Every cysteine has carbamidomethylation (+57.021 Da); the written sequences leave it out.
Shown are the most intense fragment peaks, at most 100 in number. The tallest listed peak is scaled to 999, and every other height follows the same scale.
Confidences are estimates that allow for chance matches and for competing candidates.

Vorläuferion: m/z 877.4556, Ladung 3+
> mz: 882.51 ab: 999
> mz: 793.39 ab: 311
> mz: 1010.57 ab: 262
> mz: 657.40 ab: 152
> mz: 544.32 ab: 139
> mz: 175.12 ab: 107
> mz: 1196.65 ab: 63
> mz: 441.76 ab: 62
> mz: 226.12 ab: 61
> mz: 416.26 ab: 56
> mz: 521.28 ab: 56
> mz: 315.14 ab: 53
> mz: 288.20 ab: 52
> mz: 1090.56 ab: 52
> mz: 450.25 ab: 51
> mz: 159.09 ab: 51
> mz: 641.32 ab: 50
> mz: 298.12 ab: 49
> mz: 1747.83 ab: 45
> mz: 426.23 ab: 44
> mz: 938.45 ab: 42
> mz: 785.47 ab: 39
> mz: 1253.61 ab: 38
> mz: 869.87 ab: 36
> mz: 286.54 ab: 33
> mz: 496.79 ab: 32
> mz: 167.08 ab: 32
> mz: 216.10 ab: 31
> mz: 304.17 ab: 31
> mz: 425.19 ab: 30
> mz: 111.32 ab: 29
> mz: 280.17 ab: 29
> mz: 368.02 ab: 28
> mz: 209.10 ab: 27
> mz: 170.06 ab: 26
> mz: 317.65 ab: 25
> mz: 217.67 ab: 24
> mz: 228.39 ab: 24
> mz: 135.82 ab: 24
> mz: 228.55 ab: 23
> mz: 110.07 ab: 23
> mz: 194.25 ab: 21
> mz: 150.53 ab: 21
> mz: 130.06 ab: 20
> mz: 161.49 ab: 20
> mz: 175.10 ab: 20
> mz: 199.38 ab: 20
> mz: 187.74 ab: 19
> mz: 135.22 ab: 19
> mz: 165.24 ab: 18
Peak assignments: y1 = 175.12, y2 = 288.20, y3 = 416.26, y4 = 544.32, y5 = 657.40, y6 = 785.47, y7 = 882.51, y7++ = 441.76, y8 = 1010.57, y9 = 1196.65, b2 = 209.10, b4 = 450.25, b5 = 521.28, b8 = 793.39, b11 = 1090.56, b16 = 1747.83, b3-H2O = 304.17, int QS = 216.10, int QP = 226.12, int QW = 315.14, int QPSL = 426.23, int PSLQSQ = 641.32, imm. H = 110.07, imm. W = 159.09
Match: HALQASGQPSLQSQWQPQLQQLR via the M+1 peak [very likely, 90%]
Mods: none
Formula: C114H181N37O35
Calculated mass: 2628.3521 Da
Protein match: Ubiquitin-like protein 7 (UBL7, Q96S82)
Position in protein: 324-346
Species: Homo sapiens
Precursor neutral mass: 2629.345 Da (M+1 peak)
Residues whose order the peaks leave open: H1-A2, L3-Q4, S6-Q8, P9-L11, Q12-Q14

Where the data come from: This sample is of Homo sapiens origin. Which fragmentation method? HCD.